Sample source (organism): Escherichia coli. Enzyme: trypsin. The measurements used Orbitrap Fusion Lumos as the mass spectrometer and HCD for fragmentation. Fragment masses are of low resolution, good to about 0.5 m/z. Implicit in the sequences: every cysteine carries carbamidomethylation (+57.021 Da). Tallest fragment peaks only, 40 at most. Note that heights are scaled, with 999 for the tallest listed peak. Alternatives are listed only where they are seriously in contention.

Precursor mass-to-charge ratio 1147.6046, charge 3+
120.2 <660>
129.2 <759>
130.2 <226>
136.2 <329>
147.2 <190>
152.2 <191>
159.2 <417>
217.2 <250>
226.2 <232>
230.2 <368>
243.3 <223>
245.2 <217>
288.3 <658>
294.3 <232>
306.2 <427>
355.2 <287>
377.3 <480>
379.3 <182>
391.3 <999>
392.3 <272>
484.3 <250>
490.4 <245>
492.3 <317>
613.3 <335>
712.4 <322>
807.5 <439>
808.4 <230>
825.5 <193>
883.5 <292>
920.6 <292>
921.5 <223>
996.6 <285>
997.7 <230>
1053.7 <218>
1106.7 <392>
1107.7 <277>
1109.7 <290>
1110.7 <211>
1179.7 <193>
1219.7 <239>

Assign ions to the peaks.
y(3)	391.3
y(1)-H2O	129.2
Imm-F	120.2
b(3)-H2O	288.3
b(4)	377.3
y(7)	807.5
b(3)	306.2
y(9)	1106.7
y(4)	492.3
b(9)	883.5
y(8)	920.6
b(11)	1109.7
b(10)	996.6
y(9) iso1	1107.7
y(3) iso1	392.3
b(5)	490.4
y(10)	1219.7
y(2)	294.3
y(7) iso1	808.4
b(11) iso1	1110.7
b(12)-NH3	1179.7
y(1)	147.2

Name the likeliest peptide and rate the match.
ASFALQGAHLLSWKPAGEEEVLWLSNNTPFK [high]